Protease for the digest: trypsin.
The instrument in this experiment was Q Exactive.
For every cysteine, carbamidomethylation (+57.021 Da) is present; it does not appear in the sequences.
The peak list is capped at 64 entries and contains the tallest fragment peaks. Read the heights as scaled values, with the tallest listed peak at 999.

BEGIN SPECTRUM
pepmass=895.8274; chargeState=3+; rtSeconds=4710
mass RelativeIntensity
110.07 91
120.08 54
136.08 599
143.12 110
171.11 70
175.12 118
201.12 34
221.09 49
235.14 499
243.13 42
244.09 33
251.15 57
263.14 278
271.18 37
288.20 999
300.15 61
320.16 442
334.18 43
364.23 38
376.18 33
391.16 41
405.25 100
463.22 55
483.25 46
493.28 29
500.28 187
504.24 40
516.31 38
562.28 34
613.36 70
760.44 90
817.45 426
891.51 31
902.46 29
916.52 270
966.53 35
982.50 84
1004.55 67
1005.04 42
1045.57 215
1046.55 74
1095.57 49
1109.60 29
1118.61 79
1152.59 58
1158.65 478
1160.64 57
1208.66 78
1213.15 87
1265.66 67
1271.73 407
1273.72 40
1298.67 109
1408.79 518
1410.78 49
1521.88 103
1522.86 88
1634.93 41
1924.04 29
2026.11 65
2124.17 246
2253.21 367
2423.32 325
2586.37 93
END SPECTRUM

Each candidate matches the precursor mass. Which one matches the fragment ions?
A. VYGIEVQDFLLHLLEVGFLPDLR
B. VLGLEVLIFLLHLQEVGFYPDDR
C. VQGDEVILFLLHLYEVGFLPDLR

The answer is A, VYGIEVQDFLLHLLEVGFLPDLR.

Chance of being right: 99%
Fragment ions: 110.07 -> H immonium, 120.08 -> F immonium, 136.08 -> Y immonium, 143.12 -> internal GI-CO, 171.11 -> internal GI, 175.12 -> y1, 221.09 -> internal YG, 235.14 -> a2, 243.13 -> internal IE, 244.09 -> internal QD, 251.15 -> internal LH, 263.14 -> b2, 271.18 -> y2-NH3, 288.20 -> y2, 300.15 -> internal GIE, 320.16 -> b3, 334.18 -> internal YGI, 364.23 -> internal LLH, 376.18 -> internal DFL, 391.16 -> internal QDF, 463.22 -> internal YGIE, 483.25 -> y4-NH3, 493.28 -> internal HLLE, 500.28 -> y4, 504.24 -> internal QDFL, 562.28 -> b5, 613.36 -> y5, 760.44 -> y6, 817.45 -> y7, 891.51 -> y15^2, 916.52 -> y8, 1004.55 -> y17-NH3^2, 1045.57 -> y9, 1158.65 -> y10, 1271.73 -> y11, 1408.79 -> y12, 1521.88 -> y13, 2124.17 -> y18, 2253.21 -> y19, 2423.32 -> y21, 2586.37 -> y22